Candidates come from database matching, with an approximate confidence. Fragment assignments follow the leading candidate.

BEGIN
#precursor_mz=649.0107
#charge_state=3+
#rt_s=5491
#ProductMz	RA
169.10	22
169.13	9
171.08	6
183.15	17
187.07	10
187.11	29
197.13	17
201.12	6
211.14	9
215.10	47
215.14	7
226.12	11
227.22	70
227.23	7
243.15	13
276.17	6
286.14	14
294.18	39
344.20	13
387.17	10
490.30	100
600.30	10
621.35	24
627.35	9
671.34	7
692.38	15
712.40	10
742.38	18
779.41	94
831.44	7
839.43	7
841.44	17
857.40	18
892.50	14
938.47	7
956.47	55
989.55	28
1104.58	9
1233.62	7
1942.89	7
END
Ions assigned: 490.30 [y4] | 779.41 [y7] | 956.47 [b9] | 215.10 [b2] | 294.18 [y2] | 187.11 [a2] | 989.55 [y9] | 621.35 [y5] | 183.15 [internal-PL-CO] | 197.13 [y3^2+] | 841.44 [b8] | 692.38 [y6] | 892.50 [y8] | 286.14 [b3] | 243.15 [internal-NK] | 344.20 [internal-PVF] | 387.17 [internal-SAMP] | 712.40 [b7] | 187.07 [internal-DA] | 1104.58 [y10] | 211.14 [internal-PL] | 1233.62 [y11] | 276.17 [y2-H2O] | 201.12 [internal-LS]
Call: VDAANKLEDPLSAMPVFK
Confidence: confident
PTMs: none
Error: +3.9 ppm
Explained intensity: 73%
Bonds covered: 12 of 17
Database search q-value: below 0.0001
Observed mass: 1944.010 Da
Residues the ladder does not order: V1-D2, A4-L7, F17-K18

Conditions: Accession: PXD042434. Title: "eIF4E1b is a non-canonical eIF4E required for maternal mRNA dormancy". Derived from Danio rerio. Anti-GFP agarose immunoprecipitation from oocyte or embryo lysates, on-bead tryptic digestion; nanoLC (PepMap C18, 120 min gradient) on Orbitrap Exploris 480 or Orbitrap Eclipse with FAIMS, data-dependent acquisition. The protease here was trypsin. How were the ions fragmented? By HCD.